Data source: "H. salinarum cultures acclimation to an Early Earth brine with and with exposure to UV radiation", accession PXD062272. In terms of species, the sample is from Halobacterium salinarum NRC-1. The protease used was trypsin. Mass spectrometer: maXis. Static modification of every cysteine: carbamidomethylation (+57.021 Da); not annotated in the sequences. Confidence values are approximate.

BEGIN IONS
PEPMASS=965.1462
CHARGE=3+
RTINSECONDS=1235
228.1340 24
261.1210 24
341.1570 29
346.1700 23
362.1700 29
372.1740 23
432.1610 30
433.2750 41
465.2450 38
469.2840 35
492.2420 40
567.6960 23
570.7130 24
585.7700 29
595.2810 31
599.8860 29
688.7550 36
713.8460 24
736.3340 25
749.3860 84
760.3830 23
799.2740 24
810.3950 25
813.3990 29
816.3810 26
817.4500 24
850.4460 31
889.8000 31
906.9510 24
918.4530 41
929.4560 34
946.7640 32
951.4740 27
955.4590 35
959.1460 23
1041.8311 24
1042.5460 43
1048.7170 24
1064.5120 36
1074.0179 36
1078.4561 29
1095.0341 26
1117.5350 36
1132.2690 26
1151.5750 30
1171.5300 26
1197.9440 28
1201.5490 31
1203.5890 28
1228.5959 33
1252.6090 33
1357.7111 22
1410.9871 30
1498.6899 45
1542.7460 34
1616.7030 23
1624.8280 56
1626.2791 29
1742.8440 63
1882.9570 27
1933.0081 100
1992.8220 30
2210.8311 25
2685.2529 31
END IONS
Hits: {"VYALSATPHTDWVTVTSVDTGEAFAVR": 0.60}
Observed mass: 2892.417 Da
Ions assigned: 749.39 [y7]; 850.45 [y8]; 918.45 [y17-NH3++]; 959.15 [precursor-H2O+++]; 1064.51 [y10]; 1151.58 [y11]; 1201.55 [b23++]; 1252.61 [y12]; 1542.75 [b14]; 1742.84 [b16]